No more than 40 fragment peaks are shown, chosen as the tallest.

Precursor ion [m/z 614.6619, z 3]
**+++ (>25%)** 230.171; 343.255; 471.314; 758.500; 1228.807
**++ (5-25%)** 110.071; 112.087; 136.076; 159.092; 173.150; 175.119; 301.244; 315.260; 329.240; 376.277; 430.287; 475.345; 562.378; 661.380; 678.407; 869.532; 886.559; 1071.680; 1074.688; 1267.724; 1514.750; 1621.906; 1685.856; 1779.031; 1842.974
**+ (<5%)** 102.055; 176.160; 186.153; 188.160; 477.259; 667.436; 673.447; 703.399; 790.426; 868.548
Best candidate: [+229.1629]-VTWSSGSTEAIYRR
Estimated confidence: 90%
Explained intensity: 31%
Cleavages seen: 6 of 13
Protein match: SH3 and PX domain-containing protein 2B (SH3PXD2B, A1X283)
What each peak is: 230.17 whole tag; 175.12 y1+; 678.41 y5+; 430.29 b2+; 329.24 b1+; 159.09 imm W; 301.24 a1+; 136.08 imm Y; 661.38 y5-NH3+; 112.09 imm R-NH3; 477.26 y3-NH3+; 703.40 b4+; 790.43 b5+; 102.06 imm E

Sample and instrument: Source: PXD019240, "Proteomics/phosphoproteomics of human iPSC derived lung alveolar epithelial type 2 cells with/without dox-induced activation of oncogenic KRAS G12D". Sample organism: Homo sapiens. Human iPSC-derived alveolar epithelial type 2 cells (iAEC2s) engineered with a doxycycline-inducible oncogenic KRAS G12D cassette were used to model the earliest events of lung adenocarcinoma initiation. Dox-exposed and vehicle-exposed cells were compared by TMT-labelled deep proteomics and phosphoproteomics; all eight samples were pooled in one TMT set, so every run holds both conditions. Conditions of this sample: strain: iPSC line with NKX2-1 GFP and SFTPC tdTomato reporters; material: iPSC-derived alveolar epithelial type 2 cells; genotype: doxycycline-inducible KRAS G12D in AAVS1; extract: whole proteome; tmt mix: doxycycline vs vehicle. Digestion protease: trypsin. The peptides were measured on Q Exactive HF-X. The software merged each recognised isotope cluster into one peak at charge 1.